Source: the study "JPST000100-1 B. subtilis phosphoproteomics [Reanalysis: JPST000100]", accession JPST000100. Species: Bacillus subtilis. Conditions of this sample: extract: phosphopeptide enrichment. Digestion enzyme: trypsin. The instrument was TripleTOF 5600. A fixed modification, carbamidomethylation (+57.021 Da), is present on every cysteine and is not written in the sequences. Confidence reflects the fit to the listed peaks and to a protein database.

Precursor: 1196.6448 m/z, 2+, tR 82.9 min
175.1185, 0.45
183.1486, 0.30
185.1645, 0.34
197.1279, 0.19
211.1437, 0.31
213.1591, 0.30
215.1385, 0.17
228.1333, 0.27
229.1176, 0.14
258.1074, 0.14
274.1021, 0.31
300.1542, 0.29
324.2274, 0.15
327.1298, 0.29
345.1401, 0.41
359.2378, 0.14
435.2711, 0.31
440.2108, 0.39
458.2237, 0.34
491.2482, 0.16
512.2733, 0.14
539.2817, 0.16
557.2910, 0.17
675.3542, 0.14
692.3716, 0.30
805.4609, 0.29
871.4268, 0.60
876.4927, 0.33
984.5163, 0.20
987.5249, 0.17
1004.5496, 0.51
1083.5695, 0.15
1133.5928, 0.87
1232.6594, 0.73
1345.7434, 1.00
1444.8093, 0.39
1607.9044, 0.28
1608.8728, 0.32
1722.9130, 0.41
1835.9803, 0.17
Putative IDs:
* LVSADAIDYVLVEQAIQEFIR (prob. 99%)
Modifications: none
Calculated mass: 2391.2686 Da
Mass error: +2.7 ppm
Matched intensity: 66%
Backbone bonds with an ion: 13 of 20
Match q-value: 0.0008
Precursor neutral mass: 2391.275 Da
Assignments:
175.1185, 0.45 = y1
183.1486, 0.30 = none
185.1645, 0.34 = a2
197.1279, 0.19 = none
211.1437, 0.31 = none
213.1591, 0.30 = b2
215.1385, 0.17 = none
228.1333, 0.27 = none
229.1176, 0.14 = internal-ID
258.1074, 0.14 = internal-EQ
274.1021, 0.31 = internal-SAD
300.1542, 0.29 = internal-DAI
324.2274, 0.15 = none
327.1298, 0.29 = none
345.1401, 0.41 = internal-SADA
359.2378, 0.14 = none
435.2711, 0.31 = y3
440.2108, 0.39 = none
458.2237, 0.34 = none
491.2482, 0.16 = internal-IDYV
512.2733, 0.14 = none
539.2817, 0.16 = b6-H2O
557.2910, 0.17 = b6
675.3542, 0.14 = none
692.3716, 0.30 = y5
805.4609, 0.29 = y6
871.4268, 0.60 = none
876.4927, 0.33 = y7
984.5163, 0.20 = none
987.5249, 0.17 = y8-NH3
1004.5496, 0.51 = y8
1083.5695, 0.15 = none
1133.5928, 0.87 = y9
1232.6594, 0.73 = y10
1345.7434, 1.00 = y11
1444.8093, 0.39 = y12
1607.9044, 0.28 = none
1608.8728, 0.32 = none
1722.9130, 0.41 = y14
1835.9803, 0.17 = y15